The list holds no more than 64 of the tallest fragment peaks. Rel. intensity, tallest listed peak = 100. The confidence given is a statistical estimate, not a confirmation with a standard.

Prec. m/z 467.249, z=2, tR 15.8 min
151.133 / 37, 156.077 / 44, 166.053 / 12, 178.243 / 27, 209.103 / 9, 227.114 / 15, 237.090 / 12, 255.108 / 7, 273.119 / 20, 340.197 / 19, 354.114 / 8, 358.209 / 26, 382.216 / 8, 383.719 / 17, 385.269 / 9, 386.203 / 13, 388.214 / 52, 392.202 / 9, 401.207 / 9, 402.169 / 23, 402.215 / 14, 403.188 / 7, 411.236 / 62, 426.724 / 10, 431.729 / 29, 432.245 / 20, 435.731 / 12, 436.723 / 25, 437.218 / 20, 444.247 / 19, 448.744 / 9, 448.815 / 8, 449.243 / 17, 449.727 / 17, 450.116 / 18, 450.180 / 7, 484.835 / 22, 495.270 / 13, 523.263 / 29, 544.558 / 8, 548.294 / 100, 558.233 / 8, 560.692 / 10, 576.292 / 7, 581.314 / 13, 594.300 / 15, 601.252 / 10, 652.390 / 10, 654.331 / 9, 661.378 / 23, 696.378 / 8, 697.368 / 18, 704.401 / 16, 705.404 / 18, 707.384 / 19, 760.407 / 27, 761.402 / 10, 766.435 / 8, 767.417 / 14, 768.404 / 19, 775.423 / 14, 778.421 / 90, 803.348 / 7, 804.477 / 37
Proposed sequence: ASNLHALAH, very strong
Mods: none; Chemical formula: C40H64N14O12; Explained intensity: 51%; Cleavages seen: 8 of 8; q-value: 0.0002; Organism: Homo sapiens; Order not shown by the fragments: none
Identified fragments:
  156.08 y1 +H
  227.11 y2 +A
  340.20 y3 +L
  411.24 y4 +A
  548.29 y5 +H
  661.38 y6 +L
  775.42 y7 +N
  388.21 y7(2+)
  431.73 y8(2+) +S
  273.12 b3 +ASN
  386.20 b4 +L
  523.26 b5 +H
  594.30 b6 +A
  707.38 b7 +L
  778.42 b8 +A
  209.10 y2-H2O
  255.11 b3-H2O
  576.29 b6-H2O
  760.41 b8-H2O
  761.40 b8-NH3
  358.21 a4
  495.27 a5

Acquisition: The sample was obtained from Homo sapiens. Conditions of this sample: material: CD34-enriched hematopoietic progenitor cells from mobilized blood; clinical group: benign (no hematological malignancy); extract: HLA class I peptides (W6/32 immunoaffinity); method: nano-LC-MS/MS, Orbitrap Fusion Lumos, CID, positive. No protease step here; the peptides were measured undigested. Dissociation method: CID.